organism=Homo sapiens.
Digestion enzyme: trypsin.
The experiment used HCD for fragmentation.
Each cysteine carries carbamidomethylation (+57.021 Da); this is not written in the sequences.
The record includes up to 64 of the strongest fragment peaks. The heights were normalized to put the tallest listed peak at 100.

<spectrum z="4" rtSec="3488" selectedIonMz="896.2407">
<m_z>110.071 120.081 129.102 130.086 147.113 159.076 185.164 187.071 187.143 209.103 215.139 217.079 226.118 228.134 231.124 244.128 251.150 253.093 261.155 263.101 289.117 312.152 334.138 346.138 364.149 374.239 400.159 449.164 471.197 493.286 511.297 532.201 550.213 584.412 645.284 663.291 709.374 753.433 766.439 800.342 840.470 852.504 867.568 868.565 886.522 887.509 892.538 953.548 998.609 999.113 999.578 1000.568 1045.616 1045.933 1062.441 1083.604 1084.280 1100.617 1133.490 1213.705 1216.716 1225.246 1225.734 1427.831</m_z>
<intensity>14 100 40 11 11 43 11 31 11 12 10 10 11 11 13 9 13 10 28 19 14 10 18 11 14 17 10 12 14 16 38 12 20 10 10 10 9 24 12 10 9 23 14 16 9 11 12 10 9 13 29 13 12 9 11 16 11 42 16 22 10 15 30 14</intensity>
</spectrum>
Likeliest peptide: DAFDTLFDHAPDKLNVVKKTLITFVNKHLNK
Assignment confidence: very high, 99%
Modifications: none
Chemical formula: C165H261N43O46
Precursor error: -1.9 ppm
Protein: Alpha-parvin (PARVA, Q9NVD7)
Protein positions: 248-278
Organism: Homo sapiens
Observed mass: 3580.934 Da
Marked peaks:
110.071 → Imm-H
120.081 → Imm-F
129.102 → y1-H2O
130.086 → y1-NH3
147.113 → y1
159.076 → a2
187.071 → b2
187.143 → int. TL-CO
209.103 → int. HA
215.139 → int. TL
217.079 → int. DT
228.134 → int. LN
244.128 → y2-NH3
251.150 → int. HL
253.093 → int. DH
261.155 → y2
263.101 → int. FD
334.138 → b3
346.138 → int. FDT-H2O
364.149 → int. FDT
374.239 → y3
400.159 → int. FDH
449.164 → b4
471.197 → int. FDHA
493.286 → y4-H2O
511.297 → y4
532.201 → b5-H2O
550.213 → b5
645.284 → b6-H2O
663.291 → b6
753.433 → y6
852.504 → y7
886.522 → y23^3+
998.609 → y17^2+
999.113 → y17^2+ 13C
999.578 → y8
1062.441 → b9
1083.604 → y28^3+
1100.617 → y9
1133.490 → b10
1213.705 → y10
1216.716 → y21-NH3^2+
1225.246 → y21^2+
1427.831 → y12